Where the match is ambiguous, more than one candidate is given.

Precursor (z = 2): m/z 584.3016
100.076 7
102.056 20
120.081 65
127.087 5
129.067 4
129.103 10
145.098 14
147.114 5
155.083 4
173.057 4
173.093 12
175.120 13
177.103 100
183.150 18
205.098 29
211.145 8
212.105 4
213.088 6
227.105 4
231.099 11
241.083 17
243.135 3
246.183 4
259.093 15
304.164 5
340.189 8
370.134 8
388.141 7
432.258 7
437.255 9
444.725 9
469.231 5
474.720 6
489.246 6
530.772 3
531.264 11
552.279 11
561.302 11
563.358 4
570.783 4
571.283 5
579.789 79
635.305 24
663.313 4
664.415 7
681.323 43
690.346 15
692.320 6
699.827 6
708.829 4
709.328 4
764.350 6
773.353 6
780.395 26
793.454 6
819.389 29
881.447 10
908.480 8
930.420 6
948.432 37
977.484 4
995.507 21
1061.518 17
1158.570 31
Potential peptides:
1. ATSDETFAVVK	fairly confident
Molecular formula: C51H82N12O19
Calculated mass: 1166.5819 Da
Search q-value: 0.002
Peptide ends: one end was not made by the enzyme
Fragment annotation:
100.076 7 "unknown"
102.056 20 "imm(E)"
120.081 65 "imm(F)"
127.087 5 "unknown"
129.067 4 "unknown"
129.103 10 "y1-H2O"
145.098 14 "a2"
147.114 5 "y1"
155.083 4 "b2-H2O"
173.057 4 "unknown"
173.093 12 "b2"
175.120 13 "unknown"
177.103 100 "unknown"
183.150 18 "unknown"
205.098 29 "unknown"
211.145 8 "unknown"
212.105 4 "unknown"
213.088 6 "unknown"
227.105 4 "unknown"
231.099 11 "unknown"
241.083 17 "unknown"
243.135 3 "unknown"
246.183 4 "y2"
259.093 15 "unknown"
304.164 5 "unknown"
340.189 8 "unknown"
370.134 8 "unknown"
388.141 7 "unknown"
432.258 7 "unknown"
437.255 9 "unknown"
444.725 9 "unknown"
469.231 5 "unknown"
474.720 6 "unknown"
489.246 6 "unknown"
530.772 3 "unknown"
531.264 11 "unknown"
552.279 11 "unknown"
561.302 11 "unknown"
563.358 4 "y5"
570.783 4 "unknown"
571.283 5 "unknown"
579.789 79 "unknown"
635.305 24 "unknown"
663.313 4 "unknown"
664.415 7 "y6"
681.323 43 "unknown"
690.346 15 "unknown"
692.320 6 "unknown"
699.827 6 "unknown"
708.829 4 "unknown"
709.328 4 "unknown"
764.350 6 "unknown"
773.353 6 "unknown"
780.395 26 "unknown"
793.454 6 "y7"
819.389 29 "unknown"
881.447 10 "unknown"
908.480 8 "y8"
930.420 6 "unknown"
948.432 37 "unknown"
977.484 4 "unknown"
995.507 21 "y9"
1061.518 17 "unknown"
1158.570 31 "unknown"

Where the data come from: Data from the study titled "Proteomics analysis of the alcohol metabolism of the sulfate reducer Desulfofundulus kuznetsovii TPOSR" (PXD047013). Species: Desulfofundulus sp. TPOSR. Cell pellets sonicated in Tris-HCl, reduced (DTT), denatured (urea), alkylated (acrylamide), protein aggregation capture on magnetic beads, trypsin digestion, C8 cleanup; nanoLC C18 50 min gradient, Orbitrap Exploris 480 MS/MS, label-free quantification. Experimental condition: strain: TPOSR (DSM 110707); genome: GCF_011393055.1; material: cells; treatment: methanol (20 mM) as electron donor; time: mid-exponential phase. For digestion, trypsin was used. Setup: Orbitrap Exploris 480, HCD.